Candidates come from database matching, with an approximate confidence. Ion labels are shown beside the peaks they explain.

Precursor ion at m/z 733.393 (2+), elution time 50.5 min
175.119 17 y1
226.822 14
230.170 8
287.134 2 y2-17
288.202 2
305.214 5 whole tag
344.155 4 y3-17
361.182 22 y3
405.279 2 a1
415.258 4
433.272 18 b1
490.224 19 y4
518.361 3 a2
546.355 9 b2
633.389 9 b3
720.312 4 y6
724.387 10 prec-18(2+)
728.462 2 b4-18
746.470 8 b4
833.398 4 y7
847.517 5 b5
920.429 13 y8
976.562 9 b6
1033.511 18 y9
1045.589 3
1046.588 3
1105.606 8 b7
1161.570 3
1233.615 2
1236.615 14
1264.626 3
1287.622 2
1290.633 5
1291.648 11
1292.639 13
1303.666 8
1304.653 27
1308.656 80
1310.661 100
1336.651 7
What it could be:
#1 (tmtpro)-QLSLTEEGER: 99%
Modified residues: a TMTpro tag on the N-terminus; Elemental formula: C55[13C]7H105N15[15N]2O23; Theoretical neutral mass: 1464.7745 Da; Bond coverage: 8 of 9; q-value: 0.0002; Precursor neutral mass: 1464.771 Da; Order not fixed by the main ion series: G8-E9

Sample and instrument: Digested with trypsin. Note that the instrument was Orbitrap Fusion Lumos.